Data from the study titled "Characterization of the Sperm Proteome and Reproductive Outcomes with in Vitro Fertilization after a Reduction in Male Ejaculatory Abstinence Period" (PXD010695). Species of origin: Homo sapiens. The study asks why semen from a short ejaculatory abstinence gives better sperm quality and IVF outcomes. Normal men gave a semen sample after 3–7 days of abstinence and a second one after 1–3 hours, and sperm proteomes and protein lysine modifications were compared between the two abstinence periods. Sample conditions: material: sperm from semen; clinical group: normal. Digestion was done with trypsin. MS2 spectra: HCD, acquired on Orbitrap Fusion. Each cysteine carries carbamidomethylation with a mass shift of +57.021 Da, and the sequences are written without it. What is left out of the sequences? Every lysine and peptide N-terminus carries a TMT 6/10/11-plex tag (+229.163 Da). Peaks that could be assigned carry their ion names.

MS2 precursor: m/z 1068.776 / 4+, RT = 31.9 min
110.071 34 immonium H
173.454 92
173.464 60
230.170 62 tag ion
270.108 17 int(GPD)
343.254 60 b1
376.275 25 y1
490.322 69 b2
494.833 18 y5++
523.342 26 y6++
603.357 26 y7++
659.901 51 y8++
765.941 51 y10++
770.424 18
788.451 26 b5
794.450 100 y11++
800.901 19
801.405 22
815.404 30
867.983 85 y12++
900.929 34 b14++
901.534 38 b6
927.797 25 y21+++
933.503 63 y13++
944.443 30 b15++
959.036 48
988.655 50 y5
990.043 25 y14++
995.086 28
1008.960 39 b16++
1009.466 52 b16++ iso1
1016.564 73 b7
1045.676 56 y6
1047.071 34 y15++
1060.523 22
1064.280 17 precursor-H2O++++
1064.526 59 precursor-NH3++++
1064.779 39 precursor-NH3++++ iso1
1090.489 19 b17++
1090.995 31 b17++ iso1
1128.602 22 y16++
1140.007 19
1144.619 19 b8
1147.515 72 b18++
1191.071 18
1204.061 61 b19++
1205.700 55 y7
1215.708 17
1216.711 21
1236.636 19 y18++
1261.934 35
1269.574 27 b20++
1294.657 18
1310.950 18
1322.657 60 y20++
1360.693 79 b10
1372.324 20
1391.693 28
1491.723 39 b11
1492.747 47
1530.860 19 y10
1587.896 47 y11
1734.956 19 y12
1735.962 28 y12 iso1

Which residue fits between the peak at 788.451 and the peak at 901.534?
Between the peaks lies a gap of 113.083, matching leucine or isoleucine (L/I), for which the residue mass is 113.084.

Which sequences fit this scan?
* LFPNSLDQTDMHGDSEYNIMFGPDICGPGTKK, high, 90%